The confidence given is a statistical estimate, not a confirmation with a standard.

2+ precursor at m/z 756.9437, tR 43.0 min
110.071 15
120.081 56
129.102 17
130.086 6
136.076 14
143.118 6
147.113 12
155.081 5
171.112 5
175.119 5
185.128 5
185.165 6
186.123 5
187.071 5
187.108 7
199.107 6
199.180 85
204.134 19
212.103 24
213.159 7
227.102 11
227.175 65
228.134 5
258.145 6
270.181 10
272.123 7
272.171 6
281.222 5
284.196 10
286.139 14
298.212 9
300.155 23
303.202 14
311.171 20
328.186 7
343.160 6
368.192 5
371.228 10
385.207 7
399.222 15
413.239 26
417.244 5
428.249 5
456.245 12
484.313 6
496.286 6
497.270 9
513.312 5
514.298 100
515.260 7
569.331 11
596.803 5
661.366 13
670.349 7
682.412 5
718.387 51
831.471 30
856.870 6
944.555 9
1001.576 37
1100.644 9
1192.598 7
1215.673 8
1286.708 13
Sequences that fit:
1. LLADVGLIGFPNVGK: 0.99
Chemical formula: C71H117N17O19
Monoisotopic mass: 1511.8712 Da
Precursor error: +1.1 ppm
Intensity explained: 82%
Cleavages seen: 13 of 14
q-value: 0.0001
Precursor neutral mass: 1511.873 Da
Ion assignments: 514.298 -> y5; 199.180 -> a2; 227.175 -> b2; 120.081 -> Imm-F; 718.387 -> y7; 1001.576 -> y10; 831.471 -> y8; 413.239 -> b4; 212.103 -> internal PN; 300.155 -> internal LAD; 311.171 -> internal PNV; 204.134 -> y2; 129.102 -> y1-H2O; 399.222 -> internal LADV; 303.202 -> y3; 286.139 -> internal ADV; 661.366 -> y6; 1286.708 -> y13; 147.113 -> y1; 569.331 -> b6; 284.196 -> internal GLI; 270.181 -> internal VGL; 497.270 -> y5-NH3; 944.555 -> y9; 1100.644 -> y11; 298.212 -> b3; 1215.673 -> y12; 272.123 -> internal DVG; 385.207 -> internal DVGL; 187.108 -> y2-NH3; 130.086 -> y1-NH3; 343.160 -> internal ADVG; 143.118 -> internal GL-CO; 368.192 -> internal PNVG; 682.412 -> b7; 171.112 -> internal GL; 187.071 -> internal AD; 185.128 -> internal LA; 186.123 -> y2-H2O; 417.244 -> y4

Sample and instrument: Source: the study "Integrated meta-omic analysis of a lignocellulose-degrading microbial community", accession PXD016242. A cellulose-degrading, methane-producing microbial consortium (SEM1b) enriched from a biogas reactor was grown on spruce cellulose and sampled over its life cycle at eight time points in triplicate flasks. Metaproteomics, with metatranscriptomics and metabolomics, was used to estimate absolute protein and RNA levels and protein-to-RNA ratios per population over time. Experimental condition: organism: SEM1b microbial consortium (Ruminiclostridium thermocellum, Coprothermobacter proteolyticus, Methanothermobacter thermautotrophicus and others); material: cells from culture; medium: spruce cellulose medium; time: 18 h. The proteins had been digested by trypsin. MS/MS on Q Exactive, fragmentation by HCD.